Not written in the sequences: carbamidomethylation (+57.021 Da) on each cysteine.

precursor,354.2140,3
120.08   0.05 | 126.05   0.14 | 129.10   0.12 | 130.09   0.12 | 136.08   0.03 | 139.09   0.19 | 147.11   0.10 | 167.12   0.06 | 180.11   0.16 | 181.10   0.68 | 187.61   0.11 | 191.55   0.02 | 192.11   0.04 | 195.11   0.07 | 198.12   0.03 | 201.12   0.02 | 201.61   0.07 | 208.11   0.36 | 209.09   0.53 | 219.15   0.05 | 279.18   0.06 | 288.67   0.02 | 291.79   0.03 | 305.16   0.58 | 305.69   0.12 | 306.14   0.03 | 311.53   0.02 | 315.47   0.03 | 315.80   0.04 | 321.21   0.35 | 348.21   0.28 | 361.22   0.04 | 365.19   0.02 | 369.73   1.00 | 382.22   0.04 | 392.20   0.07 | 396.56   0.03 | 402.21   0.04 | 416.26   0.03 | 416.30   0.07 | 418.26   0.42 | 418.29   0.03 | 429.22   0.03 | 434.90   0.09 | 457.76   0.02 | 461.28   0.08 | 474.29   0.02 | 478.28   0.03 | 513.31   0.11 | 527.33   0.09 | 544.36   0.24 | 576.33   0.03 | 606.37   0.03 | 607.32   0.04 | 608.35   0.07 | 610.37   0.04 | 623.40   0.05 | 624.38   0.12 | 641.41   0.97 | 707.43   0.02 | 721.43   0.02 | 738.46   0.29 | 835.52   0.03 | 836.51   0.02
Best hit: QPPPPQRIK - very strong
Mods: none
Formula: C48H81N15O12
Bond coverage: 7 of 8
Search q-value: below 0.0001
Organism: Trichoplusia ni
Observed mass: 1059.620 Da
Stretches of unproven order: R7-I8
Fragment assignments:
147.11,y1
416.30,y3
544.36,y4
641.41,y5
321.21,y5(2+)
738.46,y6
369.73,y6(2+)
835.52,y7
418.26,y7(2+)
279.18,y7(3+)
311.53,y8(3+)
457.76,b8(2+)
129.10,y1-H2O
130.09,y1-NH3
527.33,y4-NH3
624.38,y5-NH3
721.43,y6-NH3
361.22,y6-NH3(2+)
208.11,b2-H2O
209.09,b2-NH3
305.16,b3-H2O
306.14,b3-NH3
402.21,b4-H2O
198.12,a2
348.21,p-H2O(3+)
167.12,int. PP-CO
195.11,int. PP
382.22,int. PQR
576.33,int. PPPQR

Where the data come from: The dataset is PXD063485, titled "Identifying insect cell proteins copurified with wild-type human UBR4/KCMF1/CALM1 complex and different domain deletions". The material is from Trichoplusia ni. Sample conditions: strain: High Five cells; material: purified recombinant human UBR4/KCMF1/CALM1 complex with copurified insect proteins; extract: HisTrap affinity and size-exclusion purification. Proteins were cut into peptides with trypsin. Fragmentation was carried out by HCD, with Orbitrap Exploris 480 as the instrument.